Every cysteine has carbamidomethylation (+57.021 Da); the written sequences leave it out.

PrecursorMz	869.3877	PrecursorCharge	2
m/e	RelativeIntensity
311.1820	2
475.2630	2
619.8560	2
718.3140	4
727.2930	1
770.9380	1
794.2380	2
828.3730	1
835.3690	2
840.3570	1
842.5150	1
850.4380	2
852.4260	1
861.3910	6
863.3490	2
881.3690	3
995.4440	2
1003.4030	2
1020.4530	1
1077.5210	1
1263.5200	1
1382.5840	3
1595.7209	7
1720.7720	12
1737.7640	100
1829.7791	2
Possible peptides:
1. AGNINNCLYNEGAN[Deamidated]GR - 75%
2. AGNINNCLYN[Deamidated]EGANGR - 5%
The doubt is over which residue is modified.
Assignments under the best match: 718.31 is y7, 727.29 is b7-NH3, 840.36 is b8-NH3, 863.35 is y8-H2O, 881.37 is y8, 1020.45 is b9, 1263.52 is b11, 1382.58 is y12, 1737.76 is precursor

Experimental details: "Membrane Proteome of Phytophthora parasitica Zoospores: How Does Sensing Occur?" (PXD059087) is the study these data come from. Species: Phytophthora nicotianae. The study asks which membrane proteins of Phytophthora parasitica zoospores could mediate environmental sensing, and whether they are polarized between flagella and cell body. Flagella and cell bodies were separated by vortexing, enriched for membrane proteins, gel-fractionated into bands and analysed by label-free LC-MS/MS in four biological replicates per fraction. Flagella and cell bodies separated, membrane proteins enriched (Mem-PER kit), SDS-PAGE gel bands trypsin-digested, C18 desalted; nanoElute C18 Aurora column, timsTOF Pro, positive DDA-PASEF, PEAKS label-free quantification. Sample details: material: zoospore cell body membrane fraction; time: zoospore stage; medium: V8 liquid medium, then 2% water agar for 7 days, zoospores released in water; extract: membrane-enriched (Mem-PER), SDS-PAGE gel band in-gel tryptic digest. Peptides were produced with trypsin as the protease. Spectrometer: timsTOF Pro.